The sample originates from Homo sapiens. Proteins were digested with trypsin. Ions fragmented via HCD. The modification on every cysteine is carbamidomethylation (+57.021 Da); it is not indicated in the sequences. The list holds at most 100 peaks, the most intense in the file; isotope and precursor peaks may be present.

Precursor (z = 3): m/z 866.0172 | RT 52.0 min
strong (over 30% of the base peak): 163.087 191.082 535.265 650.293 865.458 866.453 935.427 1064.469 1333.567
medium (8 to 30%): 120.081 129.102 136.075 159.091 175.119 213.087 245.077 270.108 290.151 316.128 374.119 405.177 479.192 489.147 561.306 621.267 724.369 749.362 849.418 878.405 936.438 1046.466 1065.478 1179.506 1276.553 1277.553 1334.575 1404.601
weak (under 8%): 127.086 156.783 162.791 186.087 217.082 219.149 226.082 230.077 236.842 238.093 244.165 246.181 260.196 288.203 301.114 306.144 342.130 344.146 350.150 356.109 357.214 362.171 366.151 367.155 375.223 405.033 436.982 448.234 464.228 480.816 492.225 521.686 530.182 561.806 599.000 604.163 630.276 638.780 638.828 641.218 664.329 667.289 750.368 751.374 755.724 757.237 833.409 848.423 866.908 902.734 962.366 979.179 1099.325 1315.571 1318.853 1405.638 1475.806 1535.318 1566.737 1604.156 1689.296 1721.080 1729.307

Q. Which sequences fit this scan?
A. {"[Carbamyl]-FVDEEDGGDGQAGPDEGEVDSCLR": "99%"}

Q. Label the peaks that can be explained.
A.
mz,ion
120.081,Imm-F
163.087,a1+
175.119,y1+
186.087,int. GQ
191.082,b1+
213.087,int. PD
217.082,int. DE-CO
230.077,int. DGG
245.077,int. DE
270.108,int. GPD
288.203,y2+
290.151,b2+
301.114,int. DGQ
342.130,int. PDE
344.146,int. VDE
356.109,int. DEE-H2O
374.119,int. DEE
405.177,b3+
448.234,y3+
489.147,int. DEED
535.265,y4+
638.780,y11++
650.293,y5+
667.289,y12++
749.362,y6+
750.368,y6+ isotope
751.374,y6+ 2nd isotope
878.405,y7+
935.427,y8+
936.438,y8+ isotope
1046.466,y9-H2O+
1064.469,y9+
1065.478,y9+ isotope
1179.506,y10+
1276.553,y11+
1277.553,y11+ isotope
1315.571,y12-H2O+
1333.567,y12+
1334.575,y12+ isotope
1404.601,y13+

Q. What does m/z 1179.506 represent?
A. The annotation at m/z 1179.506 is y10+, which stands for the last 10 residues (DEGEVDSCLR), charge 1+.